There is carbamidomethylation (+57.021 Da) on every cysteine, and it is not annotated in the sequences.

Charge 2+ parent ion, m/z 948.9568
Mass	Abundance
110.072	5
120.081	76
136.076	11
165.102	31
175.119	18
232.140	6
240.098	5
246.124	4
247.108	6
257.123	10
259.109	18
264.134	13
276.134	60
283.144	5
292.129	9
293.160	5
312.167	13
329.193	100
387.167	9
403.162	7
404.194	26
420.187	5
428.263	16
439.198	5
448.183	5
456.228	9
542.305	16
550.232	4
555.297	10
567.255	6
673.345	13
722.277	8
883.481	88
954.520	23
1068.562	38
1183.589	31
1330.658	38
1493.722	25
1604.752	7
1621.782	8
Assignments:
175.119,y1 +R
232.140,y2 +G
329.193,y3 +P
428.263,y4 +V
542.305,y5 +N
673.345,y6 +M
883.481,y8 +PL
954.520,y9 +A
1068.562,y10 +N
1183.589,y11 +D
1330.658,y12 +F
1493.722,y13 +Y
1621.782,y14 +Q
276.134,b2 +FQ
404.194,b3 +Q
567.255,b4 +Y
312.167,y3-NH3
1604.752,y14-NH3
259.109,b2-NH3
387.167,b3-NH3
550.232,b4-NH3
257.123,internal QQ
264.134,internal QY-CO
292.129,internal QY
420.187,internal QQY
439.198,internal QYF
448.183,internal FDNA
456.228,internal PLMN
555.297,internal PLMNV
120.081,Imm-F
136.076,Imm-Y
ID: FQQYFDNAPLMNVPGR
Posterior probability: 99%
Chemical formula: C86H125N23O24S
Theoretical neutral mass: 1895.8989 Da
Precursor mass error: +0.1 ppm
Share of listed intensity explained: 90%
Bonds covered: 13 of 15
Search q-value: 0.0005
Precursor neutral mass: 1895.899 Da

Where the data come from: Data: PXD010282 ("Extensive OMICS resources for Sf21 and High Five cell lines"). The study's record names Spodoptera frugiperda and Trichoplusia ni. Experimental condition: strain: Sf21; material: cells; extract: tryptic peptides, high pH reversed-phase prefractionated; method: MaxQuant Andromeda peak list, HCD FTMS. The proteins underwent trypsin digestion. Charge deconvolution was applied to those fragments whose charge was readable.